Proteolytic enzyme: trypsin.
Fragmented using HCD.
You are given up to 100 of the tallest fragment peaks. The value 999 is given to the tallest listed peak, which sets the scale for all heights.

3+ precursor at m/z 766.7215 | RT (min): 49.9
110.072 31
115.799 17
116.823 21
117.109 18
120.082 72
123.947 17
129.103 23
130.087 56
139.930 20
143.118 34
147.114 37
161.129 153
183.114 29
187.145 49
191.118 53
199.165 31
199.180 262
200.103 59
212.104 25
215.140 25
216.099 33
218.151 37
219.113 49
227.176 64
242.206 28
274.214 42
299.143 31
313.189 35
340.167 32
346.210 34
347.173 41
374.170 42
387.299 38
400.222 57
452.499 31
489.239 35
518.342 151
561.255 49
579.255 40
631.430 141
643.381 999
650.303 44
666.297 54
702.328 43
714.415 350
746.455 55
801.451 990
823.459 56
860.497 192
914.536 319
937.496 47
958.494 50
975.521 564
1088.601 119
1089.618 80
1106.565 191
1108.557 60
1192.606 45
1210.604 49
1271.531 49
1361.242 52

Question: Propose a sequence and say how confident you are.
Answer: AFQTMATM[Oxidation]SSAQLISAPSLQAK [90%]; alternatively AFQTM[Oxidation]ATMSSAQLISAPSLQAK [5%]
Positional isomers that this scan does not fully resolve.

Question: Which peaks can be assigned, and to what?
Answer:
imm F	120.082
y1-H2O	129.103
y1-NH3	130.087
y1	147.114
a2	191.118
internal LI-CO	199.180
internal AQ	200.103
y2	218.151
b2	219.113
internal LI	227.176
y6-H2O²⁺	313.189
y3	346.210
b3	347.173
internal SSAQ	374.170
internal SAQL	400.222
b5-H2O	561.255
y6	643.381
b6	650.303
y7	714.415
y8	801.451
y9	914.536

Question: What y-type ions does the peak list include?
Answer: y1, y2, y3, y6, y7, y8 and y9.

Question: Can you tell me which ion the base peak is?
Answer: At m/z 643.381: y6, corresponding to the last 6 residues (PSLQAK), charge 1+.

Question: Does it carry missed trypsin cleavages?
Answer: Missed cleavages: none.